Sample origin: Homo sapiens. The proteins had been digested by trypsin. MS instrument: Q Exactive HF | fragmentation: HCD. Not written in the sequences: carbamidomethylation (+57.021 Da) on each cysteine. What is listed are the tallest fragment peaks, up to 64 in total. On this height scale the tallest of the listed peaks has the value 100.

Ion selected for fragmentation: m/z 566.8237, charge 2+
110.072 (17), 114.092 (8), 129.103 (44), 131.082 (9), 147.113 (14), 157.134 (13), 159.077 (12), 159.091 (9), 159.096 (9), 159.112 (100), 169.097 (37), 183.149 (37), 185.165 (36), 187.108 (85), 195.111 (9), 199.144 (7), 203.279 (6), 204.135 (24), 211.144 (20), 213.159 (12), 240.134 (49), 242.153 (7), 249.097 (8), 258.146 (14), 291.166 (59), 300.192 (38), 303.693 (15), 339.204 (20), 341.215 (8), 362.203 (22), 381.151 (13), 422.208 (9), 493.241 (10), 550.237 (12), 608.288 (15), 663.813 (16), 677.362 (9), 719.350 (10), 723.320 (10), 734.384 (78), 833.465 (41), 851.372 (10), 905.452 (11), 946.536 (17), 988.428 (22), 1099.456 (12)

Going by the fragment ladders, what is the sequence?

The neutral mass is 1131.633 Da for the 2+ precursor at m/z 566.8237.

y ions read from the C-terminal end; the starting point is water plus a proton (19.018):
y1 147.113: +128.095 = K
y2 204.135: +57.022 = G
y3 291.166: +87.031 = S
y4 362.203: +71.037 = A
y5 493.241: +131.038 = M
y7 677.362: +184.121 = a gap that could be A + L/I
y8 734.384: +57.022 = G
y9 833.465: +99.081 = V
y10 946.536: +113.071 = L/I
Delta (MH+ - last y): 186.10 = a gap that could be S + V

b ladder, starting at 1.007 for a proton, read from the N-terminus:
b2 187.108: +186.101 = a gap that could be S + V
b3 300.192: +113.084 = L/I

Together the steps give [186.101 Da]LVG[184.121 Da]MASGK, with each open stretch written as its mass. L is written for L/I.

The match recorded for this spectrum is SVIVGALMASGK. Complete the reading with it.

Gap 186.101 -> SV (186.100)
Gap 184.121 -> AL (184.121)
Its calculated mass is 1131.632 Da, and the precursor gives 1131.633.

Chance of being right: 0.99
Peak labels: 129.103 y1-H2O | 131.082 AS-CO internal | 147.113 y1 | 159.077 AS internal | 159.112 a2 | 169.097 b2-H2O | 185.165 VI-CO internal | 187.108 b2 | 204.135 y2 | 213.159 VI internal | 291.166 y3 | 300.192 b3 | 362.203 y4 | 493.241 y5 | 677.362 y7 | 734.384 y8 | 833.465 y9 | 946.536 y10